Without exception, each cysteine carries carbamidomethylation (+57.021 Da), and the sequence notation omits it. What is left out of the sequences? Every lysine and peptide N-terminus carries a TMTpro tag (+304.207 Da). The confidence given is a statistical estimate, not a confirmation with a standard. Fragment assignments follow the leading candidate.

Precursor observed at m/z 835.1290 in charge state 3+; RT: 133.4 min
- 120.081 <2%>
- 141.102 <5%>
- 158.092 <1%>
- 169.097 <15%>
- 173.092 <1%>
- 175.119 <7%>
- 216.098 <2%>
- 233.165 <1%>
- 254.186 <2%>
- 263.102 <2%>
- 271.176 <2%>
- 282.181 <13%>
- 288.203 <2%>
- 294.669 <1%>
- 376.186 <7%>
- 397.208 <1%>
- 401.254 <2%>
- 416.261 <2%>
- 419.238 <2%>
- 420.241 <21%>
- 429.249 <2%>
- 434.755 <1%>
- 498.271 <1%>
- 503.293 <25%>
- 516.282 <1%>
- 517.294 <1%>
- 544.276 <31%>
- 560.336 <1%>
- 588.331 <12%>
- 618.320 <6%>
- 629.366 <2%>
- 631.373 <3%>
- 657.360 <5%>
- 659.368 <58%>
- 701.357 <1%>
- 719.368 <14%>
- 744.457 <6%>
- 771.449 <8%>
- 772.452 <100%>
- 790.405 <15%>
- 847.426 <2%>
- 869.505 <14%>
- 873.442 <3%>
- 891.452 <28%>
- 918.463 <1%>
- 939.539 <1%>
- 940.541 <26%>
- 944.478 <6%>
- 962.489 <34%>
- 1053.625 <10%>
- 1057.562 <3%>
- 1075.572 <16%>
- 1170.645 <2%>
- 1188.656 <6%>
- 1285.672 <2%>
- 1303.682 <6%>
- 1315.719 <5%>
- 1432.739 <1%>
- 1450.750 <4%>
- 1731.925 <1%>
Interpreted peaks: imm(F) at 120.08; int PA-CO at 141.10; y1-NH3 at 158.09; int PA at 169.10; int AT at 173.09; y1 at 175.12; int SQ at 216.10; int FD at 263.10; y2-NH3 at 271.18; int ALP at 282.18; y2 at 288.20; int LFD at 376.19; y3 at 416.26; b1 at 420.24; int PALF at 429.25; y4 at 503.29; b2 at 517.29; int PALFD at 544.28; a3 at 560.34; b3 at 588.33; y5 at 618.32; a4 at 631.37; int PALFDL at 657.36; b4 at 659.37; y6-H2O at 701.36; y6 at 719.37; a5 at 744.46; b5 at 772.45; y7 at 790.41; b6 at 869.51; y8-H2O at 873.44; y8 at 891.45; b7 at 940.54; y9-H2O at 944.48; y9 at 962.49; b8 at 1053.63; y10-H2O at 1057.56; y10 at 1075.57; y11-H2O at 1170.65; y11 at 1188.66; y12-H2O at 1285.67; y12 at 1303.68; b10 at 1315.72; y13-H2O at 1432.74; y13 at 1450.75; y16 at 1731.93
Match: DPAALPALFDLLATATDSQIR
Estimated probability: 99%
PTMs: only the fixed ones; Formula: C106[13C]7H184N26[15N]2O35; Monoisotopic mass: 2502.3654 Da; Precursor mass error: -0.1 ppm; Share of listed intensity explained: 95%; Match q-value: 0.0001; Source protein: Importin-4 (Ipo4, Q8VI75); Position in protein: 34-54; Protein's organism: Mus musculus; Precursor neutral mass: 2502.365 Da; Stretches of unproven order: none

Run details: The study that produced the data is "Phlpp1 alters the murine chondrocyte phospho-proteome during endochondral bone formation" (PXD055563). Sample from Mus musculus. Conditions of this sample: material: chondrocytes; extract: total protein (unenriched); fraction: 04. Protein digestion was performed with trypsin. Instrument of acquisition: Orbitrap Fusion Lumos.